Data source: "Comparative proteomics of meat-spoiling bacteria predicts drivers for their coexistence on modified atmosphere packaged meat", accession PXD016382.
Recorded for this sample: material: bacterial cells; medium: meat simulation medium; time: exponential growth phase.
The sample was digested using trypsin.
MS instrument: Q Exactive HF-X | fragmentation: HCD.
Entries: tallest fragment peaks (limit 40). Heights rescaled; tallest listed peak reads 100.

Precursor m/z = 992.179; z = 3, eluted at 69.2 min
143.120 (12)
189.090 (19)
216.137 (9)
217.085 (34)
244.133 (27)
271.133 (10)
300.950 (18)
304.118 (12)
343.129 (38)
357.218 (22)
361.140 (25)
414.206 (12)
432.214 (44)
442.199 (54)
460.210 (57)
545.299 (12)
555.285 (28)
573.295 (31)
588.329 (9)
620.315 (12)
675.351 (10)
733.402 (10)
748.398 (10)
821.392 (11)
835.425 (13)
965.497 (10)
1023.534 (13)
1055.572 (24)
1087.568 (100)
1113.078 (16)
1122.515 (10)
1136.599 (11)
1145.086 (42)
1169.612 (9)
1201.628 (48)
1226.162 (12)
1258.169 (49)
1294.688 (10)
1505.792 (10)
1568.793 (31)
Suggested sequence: SESGVIIDPFFLTPVHLVSDAEELM[+15.9949]GR
Conf.: very strong, 99%
Competing matches: n/a
PTMs: oxidation on M25; Molecular formula: C133H208N32O43S; Monoisotopic mass: 2973.4794 Da; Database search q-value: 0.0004; Protein: Inosine-5'-monophosphate dehydrogenase (guaB, A0A2R8A4L3); Precursor neutral mass: 2973.515 Da
Fragment annotation:
189.090	a2
217.085	b2
244.133	int. SGV
304.118	b3
343.129	b4-H2O
357.218	int. SGVI
361.140	b4
432.214	a5
442.199	b5-H2O
460.210	b5
545.299	a6
555.285	b6-H2O
573.295	b6
821.392	y7
835.425	y15++
965.497	y17++
1055.572	y19-CH4SO++
1087.568	y19++
1113.078	b21++
1122.515	y10
1145.086	y20++
1201.628	y21++
1226.162	y22-CH4SO++
1258.169	y22++
1568.793	y14